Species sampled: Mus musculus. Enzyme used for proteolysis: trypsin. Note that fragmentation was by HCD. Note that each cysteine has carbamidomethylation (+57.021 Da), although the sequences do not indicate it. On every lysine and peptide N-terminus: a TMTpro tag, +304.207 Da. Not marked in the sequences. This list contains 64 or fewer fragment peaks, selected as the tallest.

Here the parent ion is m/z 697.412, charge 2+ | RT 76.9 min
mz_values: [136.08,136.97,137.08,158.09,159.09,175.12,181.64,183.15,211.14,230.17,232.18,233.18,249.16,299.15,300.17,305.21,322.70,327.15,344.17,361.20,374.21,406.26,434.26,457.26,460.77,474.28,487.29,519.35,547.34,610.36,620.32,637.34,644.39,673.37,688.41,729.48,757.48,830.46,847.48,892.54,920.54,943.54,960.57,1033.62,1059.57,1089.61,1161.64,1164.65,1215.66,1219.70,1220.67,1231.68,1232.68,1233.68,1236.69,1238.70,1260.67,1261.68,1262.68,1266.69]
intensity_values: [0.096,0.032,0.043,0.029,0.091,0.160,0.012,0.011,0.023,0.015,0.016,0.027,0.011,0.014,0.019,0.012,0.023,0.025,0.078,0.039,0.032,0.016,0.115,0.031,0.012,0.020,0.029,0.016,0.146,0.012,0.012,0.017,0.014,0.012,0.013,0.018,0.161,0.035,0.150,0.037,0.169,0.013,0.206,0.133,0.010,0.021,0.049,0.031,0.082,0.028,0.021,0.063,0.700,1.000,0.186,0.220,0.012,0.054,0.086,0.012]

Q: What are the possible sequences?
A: ELPLYLWR
Certainty: very high, 99%

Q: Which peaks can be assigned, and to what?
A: imm(Y) 136.08, y1-NH3 158.09, imm(W) 159.09, y1 175.12, whole tag 305.21, y2-NH3 344.17, y2 361.20, internal-PLY 374.21, a1 406.26, b1 434.26, y3-NH3 457.26, y3 474.28, internal-LPLY 487.29, a2 519.35, b2 547.34, y4-NH3 620.32, y4 637.34, b3 644.39, internal-PLYLW 673.37, p-H2O++ 688.41, a4 729.48, b4 757.48, y6-NH3 830.46, y6 847.48, a5 892.54, b5 920.54, y7-NH3 943.54, y7 960.57, b6 1033.62, b7 1219.70

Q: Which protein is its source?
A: Ectopic P granules protein 5 homolog (Epg5, Q80TA9), residues 854 to 861.

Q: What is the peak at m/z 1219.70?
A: Assignment for m/z 1219.70: b7, i.e. the first 7 residues (ELPLYLW), charge 1+.